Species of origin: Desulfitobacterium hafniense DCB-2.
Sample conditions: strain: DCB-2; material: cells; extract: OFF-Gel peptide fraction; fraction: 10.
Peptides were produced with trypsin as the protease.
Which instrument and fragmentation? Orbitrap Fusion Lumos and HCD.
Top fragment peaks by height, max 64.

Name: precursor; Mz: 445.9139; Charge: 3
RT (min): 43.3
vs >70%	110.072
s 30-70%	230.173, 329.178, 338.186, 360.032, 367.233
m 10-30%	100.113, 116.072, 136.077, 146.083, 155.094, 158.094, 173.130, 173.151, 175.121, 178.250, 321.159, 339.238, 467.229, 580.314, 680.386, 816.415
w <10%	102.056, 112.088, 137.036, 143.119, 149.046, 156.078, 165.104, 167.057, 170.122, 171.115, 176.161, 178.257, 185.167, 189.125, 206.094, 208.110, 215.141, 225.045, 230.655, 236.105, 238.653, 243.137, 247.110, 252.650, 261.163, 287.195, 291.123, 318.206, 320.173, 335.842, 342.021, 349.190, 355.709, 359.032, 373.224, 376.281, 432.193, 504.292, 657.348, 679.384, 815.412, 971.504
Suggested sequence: (tmt)-HHH(ox)VIEYR, strong, 90%
Mods: a TMT 6/10/11-plex tag on the N-terminus and oxidation on H3
Formula: C57[13C]4H91N18[15N]O15
Calculated mass: 1334.7047 Da
Mass error: +11.4 ppm
Backbone bonds with an ion: 7 of 7
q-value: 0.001
Protein match: Meso-diaminopimelate D-dehydrogenase (Dhaf_0187, B8FZH2)
Organism: Desulfitobacterium hafniense
Neutral mass: 1334.720 Da
Peak annotations: 175.121 = y1; 338.186 = y2; 467.229 = y3; 580.314 = y4; 679.384 = y5; 367.233 = b1; 504.292 = b2; 252.650 = b2^2+; 657.348 = b3; 329.178 = b3^2+; 158.094 = y1-NH3; 321.159 = y2-NH3; 815.412 = y6-NH3; 320.173 = b3-H2O^2+; 339.238 = a1; 215.141 = internal IE-CO; 243.137 = internal IE; 291.123 = internal HH(ox); 102.056 = imm. E; 110.072 = imm. H; 112.088 = imm. R-NH3; 136.077 = imm. Y; 230.173 = intact tag